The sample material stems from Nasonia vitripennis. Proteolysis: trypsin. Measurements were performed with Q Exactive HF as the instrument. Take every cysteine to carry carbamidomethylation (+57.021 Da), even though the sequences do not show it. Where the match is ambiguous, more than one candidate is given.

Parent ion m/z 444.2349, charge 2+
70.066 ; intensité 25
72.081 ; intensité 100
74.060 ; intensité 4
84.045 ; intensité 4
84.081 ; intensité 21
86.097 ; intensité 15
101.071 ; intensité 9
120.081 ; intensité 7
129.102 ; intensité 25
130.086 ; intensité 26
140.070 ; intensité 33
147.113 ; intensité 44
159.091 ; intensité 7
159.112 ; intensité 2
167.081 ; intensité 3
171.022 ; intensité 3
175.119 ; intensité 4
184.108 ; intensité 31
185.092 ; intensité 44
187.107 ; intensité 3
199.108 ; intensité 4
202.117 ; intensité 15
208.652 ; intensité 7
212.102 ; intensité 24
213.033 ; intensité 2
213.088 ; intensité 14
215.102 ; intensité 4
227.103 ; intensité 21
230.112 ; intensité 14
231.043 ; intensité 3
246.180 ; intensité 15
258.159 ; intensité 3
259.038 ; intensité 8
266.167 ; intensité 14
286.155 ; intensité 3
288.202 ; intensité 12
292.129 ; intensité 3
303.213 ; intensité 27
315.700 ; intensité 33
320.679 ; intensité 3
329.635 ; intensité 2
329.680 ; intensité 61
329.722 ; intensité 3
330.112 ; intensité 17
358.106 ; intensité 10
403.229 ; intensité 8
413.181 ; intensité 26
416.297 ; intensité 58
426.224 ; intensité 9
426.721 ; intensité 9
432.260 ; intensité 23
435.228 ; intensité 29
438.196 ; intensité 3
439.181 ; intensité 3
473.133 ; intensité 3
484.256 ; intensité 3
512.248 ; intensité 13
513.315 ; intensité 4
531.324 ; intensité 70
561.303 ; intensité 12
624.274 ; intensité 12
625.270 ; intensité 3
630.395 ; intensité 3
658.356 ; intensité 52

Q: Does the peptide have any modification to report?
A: No, none.

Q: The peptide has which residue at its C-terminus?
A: K (lysine).

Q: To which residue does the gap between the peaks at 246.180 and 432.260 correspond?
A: The peaks are 186.080 apart, matching tryptophan (W) with residue mass 186.079.

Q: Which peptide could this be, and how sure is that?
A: QTPEWVK - 0.99

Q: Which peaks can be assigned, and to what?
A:
| m/z | ion |
|---|---|
| 70.07 | imm. P |
| 72.08 | imm. V |
| 74.06 | imm. T |
| 84.05 | imm. E-H2O |
| 84.08 | imm. K-NH3 |
| 101.07 | a1 |
| 129.10 | y1-H2O |
| 130.09 | y1-NH3 |
| 147.11 | y1 |
| 159.09 | imm. W |
| 199.11 | internal TP |
| 202.12 | a2 |
| 212.10 | b2-H2O |
| 213.09 | b2-NH3 |
| 227.10 | internal PE |
| 230.11 | b2 |
| 246.18 | y2 |
| 258.16 | internal WV-CO |
| 286.16 | internal WV |
| 320.68 | y5-H2O 2+ |
| 329.68 | y5 2+ |
| 413.18 | internal PEW |
| 432.26 | y3 |
| 435.23 | prec-H2O 2+ |
| 438.20 | b4-H2O |
| 439.18 | b4-NH3 |
| 512.25 | internal PEWV |
| 561.30 | y4 |
| 624.27 | b5-H2O |
| 658.36 | y5 |

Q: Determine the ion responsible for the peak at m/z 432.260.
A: At m/z 432.260: y3, corresponding to the last 3 residues (WVK), charge 1+.